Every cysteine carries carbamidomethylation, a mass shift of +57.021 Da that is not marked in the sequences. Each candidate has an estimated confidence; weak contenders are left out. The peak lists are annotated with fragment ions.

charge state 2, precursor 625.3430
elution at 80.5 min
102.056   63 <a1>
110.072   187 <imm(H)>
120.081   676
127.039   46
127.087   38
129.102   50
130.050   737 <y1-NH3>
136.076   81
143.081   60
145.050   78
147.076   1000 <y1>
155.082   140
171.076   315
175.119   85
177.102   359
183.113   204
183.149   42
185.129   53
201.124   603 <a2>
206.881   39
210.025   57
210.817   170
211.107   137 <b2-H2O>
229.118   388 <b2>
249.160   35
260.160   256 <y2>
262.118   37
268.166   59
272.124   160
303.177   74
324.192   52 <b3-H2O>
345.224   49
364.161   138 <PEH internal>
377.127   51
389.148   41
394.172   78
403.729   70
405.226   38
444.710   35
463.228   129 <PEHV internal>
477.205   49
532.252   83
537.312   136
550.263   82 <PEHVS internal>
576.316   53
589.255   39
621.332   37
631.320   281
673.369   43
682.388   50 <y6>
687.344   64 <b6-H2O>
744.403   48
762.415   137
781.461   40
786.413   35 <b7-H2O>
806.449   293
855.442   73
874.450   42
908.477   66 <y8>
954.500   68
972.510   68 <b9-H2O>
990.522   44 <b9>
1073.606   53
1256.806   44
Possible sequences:
* EVLPEHVSVLQ, 0.98
Mods: none
Chemical formula: C56H92N14O18
Calculated mass: 1248.6714 Da
Mass error: +0.0 ppm
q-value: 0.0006
From protein: EPM2A-interacting protein 1 (EPM2AIP1, Q7L775)
Termini: one end was not made by the enzyme
Order taken from the database: E1-V2, P4-E5, H6-V9

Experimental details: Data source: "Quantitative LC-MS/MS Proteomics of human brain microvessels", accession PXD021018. The sample was taken from Homo sapiens. Sample details: material: brain microvessels; extract: tryptic peptides (FASP). The protease here was trypsin. The measurements used Q Exactive HF as the mass spectrometer and HCD for fragmentation.